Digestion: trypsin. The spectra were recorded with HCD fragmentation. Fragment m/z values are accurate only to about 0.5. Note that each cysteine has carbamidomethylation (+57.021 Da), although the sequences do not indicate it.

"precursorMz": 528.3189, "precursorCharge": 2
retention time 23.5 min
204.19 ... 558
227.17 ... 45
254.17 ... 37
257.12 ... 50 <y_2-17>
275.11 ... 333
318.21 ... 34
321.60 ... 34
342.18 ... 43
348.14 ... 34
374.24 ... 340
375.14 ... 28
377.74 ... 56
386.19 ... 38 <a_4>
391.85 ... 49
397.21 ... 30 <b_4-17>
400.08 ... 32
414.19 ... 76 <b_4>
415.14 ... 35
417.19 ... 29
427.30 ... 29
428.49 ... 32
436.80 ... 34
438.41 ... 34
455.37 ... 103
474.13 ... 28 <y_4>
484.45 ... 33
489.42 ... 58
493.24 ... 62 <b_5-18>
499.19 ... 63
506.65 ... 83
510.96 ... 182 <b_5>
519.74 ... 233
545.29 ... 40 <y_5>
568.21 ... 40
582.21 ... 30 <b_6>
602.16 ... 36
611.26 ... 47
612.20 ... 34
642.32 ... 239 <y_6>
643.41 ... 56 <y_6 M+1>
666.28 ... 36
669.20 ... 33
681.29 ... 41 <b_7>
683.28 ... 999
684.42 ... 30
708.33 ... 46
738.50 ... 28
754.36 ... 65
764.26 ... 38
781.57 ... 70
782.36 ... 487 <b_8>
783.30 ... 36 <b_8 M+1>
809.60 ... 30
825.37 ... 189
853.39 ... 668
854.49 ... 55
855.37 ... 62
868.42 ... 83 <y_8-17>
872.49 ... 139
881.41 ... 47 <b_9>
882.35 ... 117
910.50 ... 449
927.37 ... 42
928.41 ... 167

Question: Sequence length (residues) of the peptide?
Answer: Peptide length = 10 residues.

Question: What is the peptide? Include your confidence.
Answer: GLSRPAVTVR [secure]

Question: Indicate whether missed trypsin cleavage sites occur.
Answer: Missed cleavages: none.

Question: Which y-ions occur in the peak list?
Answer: y4, y5 and y6.

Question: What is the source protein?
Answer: Oligopeptide transport system permease protein OppB (oppB, P24138), residues 211 to 220.